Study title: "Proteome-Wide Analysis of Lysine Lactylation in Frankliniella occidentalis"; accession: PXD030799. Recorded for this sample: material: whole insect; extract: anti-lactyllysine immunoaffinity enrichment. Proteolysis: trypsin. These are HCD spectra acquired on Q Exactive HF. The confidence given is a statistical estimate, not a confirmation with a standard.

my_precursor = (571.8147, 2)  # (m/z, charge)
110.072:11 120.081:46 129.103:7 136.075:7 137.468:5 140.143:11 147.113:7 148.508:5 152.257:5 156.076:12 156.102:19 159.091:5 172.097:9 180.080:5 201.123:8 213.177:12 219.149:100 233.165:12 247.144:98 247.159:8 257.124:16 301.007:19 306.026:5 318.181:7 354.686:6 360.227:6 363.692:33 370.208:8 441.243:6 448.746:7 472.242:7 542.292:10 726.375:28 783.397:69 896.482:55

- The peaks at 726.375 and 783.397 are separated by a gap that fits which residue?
  The residue mass of glycine (G) is 57.021, which matches the gap of 57.022.

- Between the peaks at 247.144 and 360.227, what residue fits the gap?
  gap=113.083; residue=leucine or isoleucine (L/I); residue mass=113.084

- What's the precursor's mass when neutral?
  It comes to 1141.615 Da, via (m/z − 1.00728) × 2.

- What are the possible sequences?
  VFLGPSTALTH, probability 99%

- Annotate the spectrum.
  110.072 imm(H)
120.081 imm(F)
156.076 y1
219.149 a2
247.144 b2
257.124 y2
318.181 int FLG
354.686 y7-H2O 2+
360.227 b3
363.692 y7 2+
370.208 y3
441.243 y4
448.746 y9 2+
542.292 y5
726.375 y7
783.397 y8
896.482 y9